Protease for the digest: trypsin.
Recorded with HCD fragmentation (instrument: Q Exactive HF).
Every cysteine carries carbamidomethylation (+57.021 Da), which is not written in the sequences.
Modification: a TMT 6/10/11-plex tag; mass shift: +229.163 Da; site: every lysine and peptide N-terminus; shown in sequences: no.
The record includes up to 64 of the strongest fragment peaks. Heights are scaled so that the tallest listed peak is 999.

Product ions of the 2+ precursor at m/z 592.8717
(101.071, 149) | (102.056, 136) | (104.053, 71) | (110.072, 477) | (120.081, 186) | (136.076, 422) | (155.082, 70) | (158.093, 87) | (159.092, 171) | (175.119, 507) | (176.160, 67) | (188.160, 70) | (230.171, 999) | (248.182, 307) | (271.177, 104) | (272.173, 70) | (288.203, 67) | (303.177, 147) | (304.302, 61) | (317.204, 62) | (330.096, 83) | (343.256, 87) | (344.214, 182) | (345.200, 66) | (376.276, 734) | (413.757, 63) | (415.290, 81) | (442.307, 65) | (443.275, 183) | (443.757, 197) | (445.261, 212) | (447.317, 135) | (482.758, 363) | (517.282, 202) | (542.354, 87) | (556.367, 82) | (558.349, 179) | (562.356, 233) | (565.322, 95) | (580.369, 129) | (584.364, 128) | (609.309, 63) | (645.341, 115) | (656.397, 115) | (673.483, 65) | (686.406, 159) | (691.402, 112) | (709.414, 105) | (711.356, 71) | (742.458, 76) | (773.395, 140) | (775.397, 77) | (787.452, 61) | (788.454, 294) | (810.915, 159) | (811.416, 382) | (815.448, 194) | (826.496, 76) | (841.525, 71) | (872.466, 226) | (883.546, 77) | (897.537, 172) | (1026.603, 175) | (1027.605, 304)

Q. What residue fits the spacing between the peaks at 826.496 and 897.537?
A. Observed 71.041, residue mass 71.037, matched to alanine (A).

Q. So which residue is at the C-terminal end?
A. R = arginine.

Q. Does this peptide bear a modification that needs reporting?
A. No, none.

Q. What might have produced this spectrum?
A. NVVNLGAIR
Reliability: 99%

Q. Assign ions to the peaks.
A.
158.093  y1-NH3
175.119  y1
230.171  cleaved tag
271.177  y2-NH3
288.203  y2
344.214  b1
415.290  a2
542.354  b3
584.364  prec-NH3^2
656.397  b4
742.458  y7
826.496  b6
841.525  y8
897.537  b7
Likely interfering peptide: TADQQYMEGFK (3+, m/z 592.64): y1 376.276, b3 517.282, y3 580.369, b4 645.341, y4 709.414, b5 773.395